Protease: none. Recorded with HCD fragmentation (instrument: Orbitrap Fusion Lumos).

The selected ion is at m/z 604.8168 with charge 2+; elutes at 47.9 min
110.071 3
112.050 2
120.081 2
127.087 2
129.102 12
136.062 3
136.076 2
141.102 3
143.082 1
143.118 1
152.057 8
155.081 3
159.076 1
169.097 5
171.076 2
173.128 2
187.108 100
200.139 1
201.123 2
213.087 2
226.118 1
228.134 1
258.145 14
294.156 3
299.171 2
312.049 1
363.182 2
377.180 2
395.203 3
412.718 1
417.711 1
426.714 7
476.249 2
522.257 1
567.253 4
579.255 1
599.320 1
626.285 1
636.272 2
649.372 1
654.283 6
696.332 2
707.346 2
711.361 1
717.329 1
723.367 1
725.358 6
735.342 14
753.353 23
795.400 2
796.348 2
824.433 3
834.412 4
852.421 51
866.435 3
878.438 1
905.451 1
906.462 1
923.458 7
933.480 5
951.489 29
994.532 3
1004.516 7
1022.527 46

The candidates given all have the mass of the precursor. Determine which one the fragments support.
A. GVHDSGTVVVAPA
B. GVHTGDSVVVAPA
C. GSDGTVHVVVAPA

Answer B: GVHTGDSVVVAPA. Count of matched b and y ions: 11 for A, 13 for B and 10 for C.

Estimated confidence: 99%
Fragment annotation:
110.071  immonium H
129.102  a_2
159.076  int. TG
169.097  y_2-H2O
187.108  y_2
258.145  y_3
294.156  b_3
377.180  b_8^2+
395.203  b_4
417.711  b_9-H2O^2+
426.714  b_9^2+
476.249  b_10^2+
567.253  b_6
626.285  a_7
636.272  b_7-H2O
654.283  b_7
725.358  a_8
735.342  b_8-H2O
753.353  b_8
834.412  b_9-H2O
852.421  b_9
933.480  b_10-H2O
951.489  b_10
994.532  a_11
1004.516  b_11-H2O
1022.527  b_11